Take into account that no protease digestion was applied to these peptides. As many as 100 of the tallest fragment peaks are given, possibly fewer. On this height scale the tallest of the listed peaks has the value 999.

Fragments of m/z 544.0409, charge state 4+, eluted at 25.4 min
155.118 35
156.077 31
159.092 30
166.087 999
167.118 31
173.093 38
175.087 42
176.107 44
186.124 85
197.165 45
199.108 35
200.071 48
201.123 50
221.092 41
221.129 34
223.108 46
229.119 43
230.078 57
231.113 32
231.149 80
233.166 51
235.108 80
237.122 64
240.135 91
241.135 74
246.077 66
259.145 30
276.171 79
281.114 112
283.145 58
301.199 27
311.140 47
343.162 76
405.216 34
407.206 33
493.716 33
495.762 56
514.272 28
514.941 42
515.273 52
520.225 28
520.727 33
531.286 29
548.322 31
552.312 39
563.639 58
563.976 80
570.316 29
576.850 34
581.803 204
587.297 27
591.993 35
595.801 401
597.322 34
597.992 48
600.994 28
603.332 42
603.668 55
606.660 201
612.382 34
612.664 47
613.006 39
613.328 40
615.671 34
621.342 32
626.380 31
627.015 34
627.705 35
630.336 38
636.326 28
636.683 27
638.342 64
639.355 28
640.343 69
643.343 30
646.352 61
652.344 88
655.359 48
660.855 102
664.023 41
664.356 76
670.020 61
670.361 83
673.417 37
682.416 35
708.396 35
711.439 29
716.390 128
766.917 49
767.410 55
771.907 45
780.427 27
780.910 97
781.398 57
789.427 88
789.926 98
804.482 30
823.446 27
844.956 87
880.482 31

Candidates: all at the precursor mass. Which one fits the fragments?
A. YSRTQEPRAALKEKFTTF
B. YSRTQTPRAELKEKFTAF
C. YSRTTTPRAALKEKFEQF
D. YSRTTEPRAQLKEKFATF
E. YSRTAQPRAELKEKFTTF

Option B. Matching the b and y ions to the spectrum gives 4 for A, 16 for B, 4 for C, 11 for D and 5 for E.

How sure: secure, 99%
Peak labels: y1+ at 166.087; y2+ at 237.122; y5+ at 613.328; y11++ at 670.361; b3+ at 407.206; b8++ at 495.762; b9++ at 531.286; b10++ at 595.801; b11++ at 652.344; b12++ at 716.390; b13++ at 780.910; b14++ at 844.956; b14+++ at 563.639; b15+++ at 612.664; b16+++ at 646.352; b17+++ at 670.020; b10-NH3++ at 587.297; b11-H2O++ at 643.343; b13-H2O++ at 771.907; a2+ at 223.108; int(EKF) at 405.216; b14+++ iso1 at 563.976